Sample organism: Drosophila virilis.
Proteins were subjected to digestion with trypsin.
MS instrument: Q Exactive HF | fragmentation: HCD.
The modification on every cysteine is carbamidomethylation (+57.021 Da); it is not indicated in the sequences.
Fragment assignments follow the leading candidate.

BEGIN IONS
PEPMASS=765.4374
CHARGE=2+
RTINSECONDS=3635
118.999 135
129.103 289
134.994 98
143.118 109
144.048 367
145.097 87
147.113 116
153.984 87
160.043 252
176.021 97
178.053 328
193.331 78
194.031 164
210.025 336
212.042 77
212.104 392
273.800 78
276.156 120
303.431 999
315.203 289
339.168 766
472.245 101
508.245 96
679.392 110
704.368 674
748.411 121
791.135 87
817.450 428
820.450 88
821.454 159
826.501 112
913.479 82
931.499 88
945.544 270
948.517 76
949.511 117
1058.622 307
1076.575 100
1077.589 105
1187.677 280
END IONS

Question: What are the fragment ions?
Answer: 147.113 y1+ +K; 276.156 y2+ +E; 508.245 y4+ +TM; 704.368 y6+ +PV; 817.450 y7+ +L; 945.544 y8+ +K; 1058.622 y9+ +L; 1187.677 y10+ +E; 679.392 y12++ +GI; 472.245 b5+; 826.501 b8+ +LKL; 129.103 y1-H2O+; 212.104 b3-H2O+; 145.097 a2+

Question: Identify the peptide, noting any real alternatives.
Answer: ATGIELKLPVTMEK
Confidence in the match: near certain

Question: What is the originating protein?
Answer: [histone H3]-lysine(36) N-trimethyltransferase (Dvir\GJ13235, B4LGJ8), residues 545 to 558.

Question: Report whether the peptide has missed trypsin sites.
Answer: The sequence shows 1: after K7.

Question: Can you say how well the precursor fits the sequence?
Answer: The theoretical m/z is 765.4340, which gives an error of +4.4 ppm.